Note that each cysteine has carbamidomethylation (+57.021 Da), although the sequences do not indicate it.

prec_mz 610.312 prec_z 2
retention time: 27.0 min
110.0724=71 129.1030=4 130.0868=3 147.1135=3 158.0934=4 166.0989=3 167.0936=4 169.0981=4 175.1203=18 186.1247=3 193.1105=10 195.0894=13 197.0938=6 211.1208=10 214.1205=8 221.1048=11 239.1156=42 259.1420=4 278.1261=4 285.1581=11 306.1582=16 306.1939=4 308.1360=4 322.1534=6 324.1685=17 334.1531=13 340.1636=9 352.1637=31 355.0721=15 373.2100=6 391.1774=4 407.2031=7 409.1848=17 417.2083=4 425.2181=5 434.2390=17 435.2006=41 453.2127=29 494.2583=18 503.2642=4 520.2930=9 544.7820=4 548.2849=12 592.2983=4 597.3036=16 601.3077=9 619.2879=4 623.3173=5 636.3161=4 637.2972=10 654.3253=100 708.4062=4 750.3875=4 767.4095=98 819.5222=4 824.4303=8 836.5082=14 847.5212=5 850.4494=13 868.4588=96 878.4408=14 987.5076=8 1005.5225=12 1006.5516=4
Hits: {"(+42.01)-ATHTIGYGTTR": 0.99}
Formula: C52H82N16O18
Calculated monoisotopic mass: 1218.5993 Da
Intensity explained: 78%
Source protein: Leucine-rich repeat transmembrane protein FLRT1 (FLRT1, Q9NZU1)
Measured neutral mass: 1218.609 Da
Residues the ladder does not order: A1-T2, G8-T10
Labelled peaks:
110.07 → Imm-H
158.09 → y1-NH3
175.12 → y1
197.09 → b2-H2O
211.12 → internal-TH-CO
221.10 → internal-TH-H2O
239.12 → internal-TH
259.14 → y2-NH3
322.15 → internal-THT-H2O
324.17 → a3
334.15 → b3-H2O
340.16 → internal-THT
352.16 → b3
417.21 → y4-NH3
425.22 → a4
434.24 → y4
435.20 → b4-H2O
453.21 → b4
494.26 → y9-H2O²⁺
503.26 → y9²⁺
544.78 → y10-H2O²⁺
548.28 → b5-H2O
597.30 → y5
601.31 → precursor-H2O²⁺
623.32 → b6
636.32 → y6-H2O
637.30 → y6-NH3
654.33 → y6
750.39 → y7-NH3
767.41 → y7
850.45 → y8-H2O
868.46 → y8
987.51 → y9-H2O
1005.52 → y9

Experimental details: The sample was obtained from Homo sapiens. Enzymatic digestion was performed using trypsin. The fragmentation method was HCD.